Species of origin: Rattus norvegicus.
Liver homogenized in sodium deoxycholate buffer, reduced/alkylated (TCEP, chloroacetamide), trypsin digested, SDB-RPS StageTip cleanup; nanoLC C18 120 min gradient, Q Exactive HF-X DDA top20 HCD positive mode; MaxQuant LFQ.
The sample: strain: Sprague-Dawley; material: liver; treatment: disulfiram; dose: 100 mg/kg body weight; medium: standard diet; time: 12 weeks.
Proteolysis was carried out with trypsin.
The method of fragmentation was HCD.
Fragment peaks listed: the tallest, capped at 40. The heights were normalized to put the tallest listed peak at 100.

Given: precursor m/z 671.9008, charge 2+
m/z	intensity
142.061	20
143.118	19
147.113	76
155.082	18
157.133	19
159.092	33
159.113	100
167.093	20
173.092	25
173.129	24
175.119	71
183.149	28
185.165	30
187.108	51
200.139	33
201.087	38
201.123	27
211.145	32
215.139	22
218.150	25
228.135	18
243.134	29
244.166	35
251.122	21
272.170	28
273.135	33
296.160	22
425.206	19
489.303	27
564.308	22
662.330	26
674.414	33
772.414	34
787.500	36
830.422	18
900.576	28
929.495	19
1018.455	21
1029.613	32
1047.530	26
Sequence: EALELLK[+57.0215]SAIAK - 90%
PTMs: carbamidomethylation on K7; Molecular formula: C60H107N15O19; Monoisotopic mass: 1341.7868 Da; Share of listed intensity explained: 34%; Cleavages seen: 8 of 11; Residues whose order the peaks leave open: E1-A2, S8-I10
Fragment matches:
* 147.113 = y(1)
* 218.150 = y(2)
* 489.303 = y(5)
* 674.414 = y(6)
* 787.500 = y(7)
* 900.576 = y(8)
* 1029.613 = y(9)
* 201.087 = b(2)
* 200.139 = y(2)-H2O
* 201.123 = y(2)-NH3
* 296.160 = b(3)-H2O
* 425.206 = b(4)-H2O
* 173.092 = a(2)